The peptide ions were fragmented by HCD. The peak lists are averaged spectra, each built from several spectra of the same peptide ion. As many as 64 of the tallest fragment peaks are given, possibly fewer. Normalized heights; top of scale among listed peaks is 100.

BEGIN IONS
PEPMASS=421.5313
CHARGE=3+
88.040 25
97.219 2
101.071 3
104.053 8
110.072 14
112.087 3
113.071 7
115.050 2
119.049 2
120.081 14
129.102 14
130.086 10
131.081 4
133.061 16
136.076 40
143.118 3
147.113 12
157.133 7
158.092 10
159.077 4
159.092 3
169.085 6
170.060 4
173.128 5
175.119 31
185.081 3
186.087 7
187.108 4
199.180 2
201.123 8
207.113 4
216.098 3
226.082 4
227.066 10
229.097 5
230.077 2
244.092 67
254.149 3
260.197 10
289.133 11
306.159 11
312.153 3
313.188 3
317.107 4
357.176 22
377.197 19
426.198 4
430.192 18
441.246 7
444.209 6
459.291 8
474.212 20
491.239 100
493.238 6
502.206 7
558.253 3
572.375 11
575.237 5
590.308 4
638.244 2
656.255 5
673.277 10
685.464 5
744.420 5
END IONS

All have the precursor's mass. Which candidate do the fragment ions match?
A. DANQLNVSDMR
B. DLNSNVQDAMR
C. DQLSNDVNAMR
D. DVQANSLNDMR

DQLSNDVNAMR, listed as C. In terms of matched b and y ions, the counts are 2 for A, 4 for B, 10 for C and 2 for D.

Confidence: 0.99
Assignments:
88.040 a1
101.071 immonium Q
104.053 immonium M
112.087 immonium R-NH3
158.092 y1-NH3
173.128 int LS-CO
175.119 y1
186.087 int NA
201.123 int LS
216.098 a2
226.082 b2-H2O
227.066 b2-NH3
230.077 int ND
244.092 b2
289.133 y2-NH3
306.159 y2
317.107 int SND
357.176 b3
377.197 y3
426.198 b4-H2O
430.192 int LSND
444.209 b4
474.212 y4-NH3
491.239 y4
558.253 b5
590.308 y5
656.255 b6-NH3
673.277 b6